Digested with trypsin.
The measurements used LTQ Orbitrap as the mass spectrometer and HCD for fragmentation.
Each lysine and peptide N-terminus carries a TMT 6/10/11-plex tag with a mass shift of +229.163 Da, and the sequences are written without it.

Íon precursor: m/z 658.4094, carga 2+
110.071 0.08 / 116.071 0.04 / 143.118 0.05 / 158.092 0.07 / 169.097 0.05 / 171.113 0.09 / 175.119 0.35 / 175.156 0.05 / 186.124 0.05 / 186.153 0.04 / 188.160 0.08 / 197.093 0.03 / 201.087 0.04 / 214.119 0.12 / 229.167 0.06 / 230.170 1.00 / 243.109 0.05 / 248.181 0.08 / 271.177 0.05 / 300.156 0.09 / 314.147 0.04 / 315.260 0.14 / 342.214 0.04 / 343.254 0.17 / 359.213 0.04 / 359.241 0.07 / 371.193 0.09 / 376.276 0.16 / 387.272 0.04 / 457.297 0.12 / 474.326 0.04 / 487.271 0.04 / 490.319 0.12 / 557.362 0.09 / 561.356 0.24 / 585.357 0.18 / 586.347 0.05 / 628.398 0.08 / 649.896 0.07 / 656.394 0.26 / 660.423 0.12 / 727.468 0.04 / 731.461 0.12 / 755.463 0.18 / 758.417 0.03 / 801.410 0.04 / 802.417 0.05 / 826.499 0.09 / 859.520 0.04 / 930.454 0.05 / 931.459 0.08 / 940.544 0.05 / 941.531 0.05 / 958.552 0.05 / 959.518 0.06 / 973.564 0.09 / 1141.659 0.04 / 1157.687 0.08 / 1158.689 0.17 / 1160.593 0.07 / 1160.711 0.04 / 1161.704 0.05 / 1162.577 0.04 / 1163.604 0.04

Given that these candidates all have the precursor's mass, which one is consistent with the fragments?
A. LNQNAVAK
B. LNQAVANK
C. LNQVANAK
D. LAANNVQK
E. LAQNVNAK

It is B, LNQAVANK.

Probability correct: 99%
Marked peaks: 230.170 = tag ion; 314.147 = int(NQA); 315.260 = a1; 343.254 = b1; 376.276 = y1; 457.297 = b2; 490.319 = y2; 557.362 = a3; 561.356 = y3; 585.357 = b3; 628.398 = a4; 649.896 = parent-NH3^2; 656.394 = b4; 660.423 = y4; 727.468 = a5; 731.461 = y5; 755.463 = b5; 826.499 = b6; 859.520 = y6; 940.544 = b7; 973.564 = y7
Further peaks fit a co-eluting peptide: EQVSEELVR [z=2] - 175.119 = y1; 387.272 = y3; 487.271 = b2; 802.417 = b5; 931.459 = b6; 959.518 = y8